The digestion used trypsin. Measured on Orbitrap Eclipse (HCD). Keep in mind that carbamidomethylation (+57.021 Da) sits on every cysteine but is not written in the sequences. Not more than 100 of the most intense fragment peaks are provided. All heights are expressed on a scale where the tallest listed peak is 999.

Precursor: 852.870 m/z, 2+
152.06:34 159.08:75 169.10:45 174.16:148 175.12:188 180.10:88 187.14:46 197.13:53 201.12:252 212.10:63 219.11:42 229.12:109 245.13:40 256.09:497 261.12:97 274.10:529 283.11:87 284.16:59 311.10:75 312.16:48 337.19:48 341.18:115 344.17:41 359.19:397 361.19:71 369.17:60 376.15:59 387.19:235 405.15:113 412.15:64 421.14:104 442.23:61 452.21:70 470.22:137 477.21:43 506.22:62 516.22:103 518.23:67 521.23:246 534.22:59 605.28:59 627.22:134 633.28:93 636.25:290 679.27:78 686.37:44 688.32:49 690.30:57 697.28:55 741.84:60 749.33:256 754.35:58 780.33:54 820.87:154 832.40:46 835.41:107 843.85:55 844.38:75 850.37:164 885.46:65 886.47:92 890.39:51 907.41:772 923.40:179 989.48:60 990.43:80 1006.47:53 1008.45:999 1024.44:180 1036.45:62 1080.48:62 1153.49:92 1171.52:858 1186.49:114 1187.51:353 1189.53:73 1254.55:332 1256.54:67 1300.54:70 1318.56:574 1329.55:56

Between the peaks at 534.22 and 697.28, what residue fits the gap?
The two peaks differ by 163.06; this matches tyrosine (Y), residue mass 163.06.

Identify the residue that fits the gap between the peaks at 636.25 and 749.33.
That is a gap of 113.08, so it matches leucine or isoleucine (L/I) (residue mass 113.08).

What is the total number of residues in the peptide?
14 amino acid residues.

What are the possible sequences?
* GTDIM[Oxidation]YTGTIDCWR (99%)

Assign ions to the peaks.
b2 = 159.08, y1 = 175.12, internal-DI-CO = 201.12, internal-DI = 229.12, b3-H2O = 256.09, b3 = 274.10, internal-M[Oxidation]Y-CO = 283.11, internal-M[Oxidation]Y = 311.10, y2-NH3 = 344.17, a4 = 359.19, y2 = 361.19, b4-H2O = 369.17, internal-DIM[Oxidation] = 376.15, b4 = 387.19, internal-M[Oxidation]YT = 412.15, b5-CH4SO = 470.22, a5 = 506.22, b5-H2O = 516.22, y3 = 521.23, b5 = 534.22, y4 = 636.25, b6-H2O = 679.27, b6 = 697.28, y5 = 749.33, b7-H2O = 780.33, precursor-CH4SO^2+ = 820.87, precursor-H2O^2+ = 843.85, y6 = 850.37, y7 = 907.41, y8-H2O = 990.43, y8 = 1008.45, y9 = 1171.52, y10-CH4SO = 1254.55, y10-H2O = 1300.54, y10 = 1318.56

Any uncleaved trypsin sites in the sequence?
No missed sites.